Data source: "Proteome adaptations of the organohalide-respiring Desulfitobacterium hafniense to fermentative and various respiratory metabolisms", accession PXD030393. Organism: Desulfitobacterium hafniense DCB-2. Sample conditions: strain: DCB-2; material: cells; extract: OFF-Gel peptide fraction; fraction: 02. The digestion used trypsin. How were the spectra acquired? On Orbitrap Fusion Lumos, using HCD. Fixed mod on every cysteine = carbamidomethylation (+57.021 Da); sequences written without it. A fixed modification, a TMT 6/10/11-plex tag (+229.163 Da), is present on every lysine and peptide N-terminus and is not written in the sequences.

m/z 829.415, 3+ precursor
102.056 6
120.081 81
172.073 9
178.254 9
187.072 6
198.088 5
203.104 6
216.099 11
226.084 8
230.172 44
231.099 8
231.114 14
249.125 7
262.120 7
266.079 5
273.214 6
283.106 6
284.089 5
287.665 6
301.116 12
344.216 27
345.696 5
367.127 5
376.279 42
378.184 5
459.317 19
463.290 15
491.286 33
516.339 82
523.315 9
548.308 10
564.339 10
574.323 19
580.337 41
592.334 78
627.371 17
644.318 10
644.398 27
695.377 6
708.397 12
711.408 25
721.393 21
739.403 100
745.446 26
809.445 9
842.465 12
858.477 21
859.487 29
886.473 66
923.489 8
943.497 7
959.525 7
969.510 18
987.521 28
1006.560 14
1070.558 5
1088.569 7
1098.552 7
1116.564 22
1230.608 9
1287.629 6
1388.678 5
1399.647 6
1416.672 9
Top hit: NFTFFTENGEFNTQGM[+15.9949]K (0.99)
From protein: Aminotransferase class I and II (Dhaf_2948, B8FYP8) | Protein positions: 164-180 | Taxon: Desulfitobacterium hafniense | Observed mass: 2485.223 Da | Order taken from the database: none
Assignments:
102.06 → immonium E
120.08 → immonium F
172.07 → int(NG)
187.07 → int(GE)
198.09 → int(NT-H2O)
203.10 → int(TE-CO)
216.10 → int(NT)
230.17 → whole tag
231.10 → int(TE)
231.11 → int(FT-H2O)
249.13 → int(FT)
262.12 → int(FN)
283.11 → int(ENG-H2O)
301.12 → int(ENG)
344.22 → b1
376.28 → y1
459.32 → y2-CH4SO
463.29 → a2
491.29 → b2
516.34 → y3-CH4SO
523.32 → y2
564.34 → a3
574.32 → b3-H2O
580.34 → y3
592.33 → b3
644.40 → y4-CH4SO
708.40 → y4
711.41 → a4
721.39 → b4-H2O
739.40 → b4
745.45 → y5-CH4SO
809.45 → y5
858.48 → a5
859.49 → y6-CH4SO
886.47 → b5
923.49 → y6
959.53 → a6
969.51 → b6-H2O
987.52 → b6
1006.56 → y7-CH4SO
1070.56 → y7
1088.57 → a7
1098.55 → b7-H2O
1116.56 → b7
1230.61 → b8
1287.63 → b9
1388.68 → a10
1399.65 → b10-NH3
1416.67 → b10